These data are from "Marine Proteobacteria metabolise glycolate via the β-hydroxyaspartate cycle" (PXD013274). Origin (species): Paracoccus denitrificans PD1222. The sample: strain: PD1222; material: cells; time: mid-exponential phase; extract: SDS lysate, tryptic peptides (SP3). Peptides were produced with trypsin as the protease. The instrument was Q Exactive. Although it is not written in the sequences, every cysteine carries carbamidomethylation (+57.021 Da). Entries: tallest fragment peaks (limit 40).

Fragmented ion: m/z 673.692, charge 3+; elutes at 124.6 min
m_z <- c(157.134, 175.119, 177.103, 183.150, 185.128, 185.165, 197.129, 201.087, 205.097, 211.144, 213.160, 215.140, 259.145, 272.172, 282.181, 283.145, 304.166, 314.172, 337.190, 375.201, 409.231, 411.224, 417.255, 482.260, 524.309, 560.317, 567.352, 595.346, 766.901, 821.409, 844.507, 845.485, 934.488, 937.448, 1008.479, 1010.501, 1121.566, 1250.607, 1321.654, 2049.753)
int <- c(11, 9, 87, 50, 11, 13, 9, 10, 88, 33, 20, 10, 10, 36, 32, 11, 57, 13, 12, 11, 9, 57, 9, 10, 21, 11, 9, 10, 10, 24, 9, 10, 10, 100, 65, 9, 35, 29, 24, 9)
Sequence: GFVLAPLAEIAPNWMHPR (prob. 99%)
PTMs: none
Formula: C95H143N25O22S
Monoisotopic mass: 2018.0560 Da
Matched intensity: 83%
Bonds covered: 11 of 17
Protein match: 2-amino-4-hydroxy-6-hydroxymethyldihydropteridine pyrophosphokinase (Pden_1402, A1B1V9)
Organism: Paracoccus denitrificans
Neutral mass: 2018.054 Da
Residues whose order the peaks leave open: G1-F2, A5-L7, P12-M15
Interpreted peaks: 937.448 (y7), 205.097 (b2), 177.103 (a2), 1008.479 (y8), 411.224 (internal PLAE), 304.166 (b3), 183.150 (internal PL-CO), 272.172 (y2), 1121.566 (y9), 211.144 (internal PL), 282.181 (internal LAP), 1250.607 (y10), 1321.654 (y11), 524.309 (internal PLAEI), 213.160 (internal VL), 314.172 (internal LAE), 185.165 (internal VL-CO), 157.134 (internal LA-CO), 185.128 (internal LA), 595.346 (internal PLAEIA), 201.087 (internal AE), 175.119 (y1), 409.231 (y3), 417.255 (b4)